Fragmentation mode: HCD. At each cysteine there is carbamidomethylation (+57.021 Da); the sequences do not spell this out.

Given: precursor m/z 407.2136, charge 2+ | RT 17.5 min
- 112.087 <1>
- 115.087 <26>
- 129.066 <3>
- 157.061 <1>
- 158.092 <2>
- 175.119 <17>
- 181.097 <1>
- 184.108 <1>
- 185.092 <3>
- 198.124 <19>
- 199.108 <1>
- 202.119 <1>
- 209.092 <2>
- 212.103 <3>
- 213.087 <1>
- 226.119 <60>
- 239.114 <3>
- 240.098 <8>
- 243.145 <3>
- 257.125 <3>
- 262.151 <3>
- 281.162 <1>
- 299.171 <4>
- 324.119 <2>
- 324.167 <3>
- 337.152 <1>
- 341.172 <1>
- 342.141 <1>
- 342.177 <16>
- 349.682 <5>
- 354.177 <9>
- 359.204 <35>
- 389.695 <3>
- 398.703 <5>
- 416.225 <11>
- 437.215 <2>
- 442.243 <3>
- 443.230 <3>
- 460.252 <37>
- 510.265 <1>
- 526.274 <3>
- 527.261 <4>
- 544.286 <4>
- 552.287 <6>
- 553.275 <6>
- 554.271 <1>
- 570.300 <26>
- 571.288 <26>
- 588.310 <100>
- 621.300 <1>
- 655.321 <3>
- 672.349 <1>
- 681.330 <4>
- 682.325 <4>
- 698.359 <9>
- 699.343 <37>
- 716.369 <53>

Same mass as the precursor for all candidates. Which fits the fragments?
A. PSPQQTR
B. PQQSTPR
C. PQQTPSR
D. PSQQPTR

(C)
How many b and y ions does each candidate match? 3 for A, 6 for B, 8 for C and 3 for D.

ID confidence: 0.99
Fragment matches:
| m/z | ion |
|---|---|
| 588.310 | y5 |
| 226.119 | b2 |
| 716.369 | y6 |
| 460.252 | y4 |
| 699.343 | y6-NH3 |
| 359.204 | y3 |
| 570.300 | y5-H2O |
| 571.288 | y5-NH3 |
| 198.124 | a2 |
| 175.119 | y1 |
| 342.177 | y3-NH3 |
| 698.359 | y6-H2O |
| 354.177 | b3 |
| 398.703 | precursor-NH3 2+ |
| 349.682 | y6-H2O 2+ |
| 262.151 | y2 |
| 185.092 | internal PS |
| 442.243 | y4-H2O |
| 257.125 | internal QQ |
| 437.215 | b4-H2O |
| 158.092 | y1-NH3 |
| 209.092 | b2-NH3 |
| 337.152 | b3-NH3 |
| 112.087 | R-NH3 immonium |
| 181.097 | internal TP-H2O |
| 621.300 | b6-H2O |
| 199.108 | internal TP |